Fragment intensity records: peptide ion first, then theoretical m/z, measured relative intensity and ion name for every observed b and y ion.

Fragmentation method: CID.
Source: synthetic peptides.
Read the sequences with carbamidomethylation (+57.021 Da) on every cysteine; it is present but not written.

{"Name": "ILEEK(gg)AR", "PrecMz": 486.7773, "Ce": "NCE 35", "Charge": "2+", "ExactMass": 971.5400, "x": [175.12,227.18,246.16,356.22,373.69,430.24,617.34,727.40,746.38,798.44,859.46], "y": [5,32,8,7,9,41,28,5,100,5,7], "ion": ["y1","b2","y2","b3","y5^2","y6^2","y4","b5","y5","b6","y6"]}

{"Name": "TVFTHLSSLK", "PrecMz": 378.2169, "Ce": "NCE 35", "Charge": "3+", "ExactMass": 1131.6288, "x": [201.12,342.71,393.23,466.76,516.30], "y": [11,3,2,100,4], "ion": ["b2","y6^2","y7^2","y8^2","y9^2"]}

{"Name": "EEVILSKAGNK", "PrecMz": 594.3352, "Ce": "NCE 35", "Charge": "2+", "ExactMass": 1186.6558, "x": [259.09,261.16,302.67,318.18,358.16,359.22,389.21,400.23,415.76,435.75,464.26,465.29,471.24,517.31,521.28,529.81,584.33,604.34,671.36,717.43,799.46,830.51,870.49,927.51,929.58,1041.56,1058.62], "y": [18,5,1,7,29,8,20,2,14,2,2,54,21,19,8,19,16,63,6,100,3,54,4,3,16,8,1], "ion": ["b2","y2","y6^2","y3","b3","y7^2","y4","b7^2","y8^2","b8^2","b9^2","y9^2","b4","y5","b10^2","y10^2","b5","y6","b6","y7","b7","y8","b8","b9","y9","b10","y10"]}

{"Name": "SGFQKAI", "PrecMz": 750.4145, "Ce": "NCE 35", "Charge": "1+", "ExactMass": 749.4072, "x": [292.13,331.23,420.19,459.29,548.28,606.36,619.32], "y": [16,8,28,5,32,3,100], "ion": ["b3","y3","b4","y4","b5","y5","b6"]}